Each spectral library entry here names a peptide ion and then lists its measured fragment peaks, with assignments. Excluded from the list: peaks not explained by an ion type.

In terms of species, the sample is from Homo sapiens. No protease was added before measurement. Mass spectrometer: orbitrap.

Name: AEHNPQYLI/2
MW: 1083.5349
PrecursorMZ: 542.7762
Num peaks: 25
84.045 8 E-H2O immonium
86.097 100 L/I immonium
102.056 8 E immonium
110.072 7 H immonium
132.102 21 y1+
136.076 51 Y immonium
226.119 5 int. PQ
245.187 17 y2+
249.161 10 int. YL-CO
252.110 6 int. HN
277.154 4 int. YL
338.146 5 b3+
411.680 2 b7-H2O++
412.174 8 b7-NH3++
420.686 5 b7++
424.193 2 a4+
452.189 26 b4+
477.230 2 b8++
549.244 2 b5+
677.300 41 b6+
812.371 17 a7+
823.341 2 b7-NH3+
840.363 32 b7+
953.442 6 b8+
996.482 16 y8-NH3+
Confidence in the match: high, 99%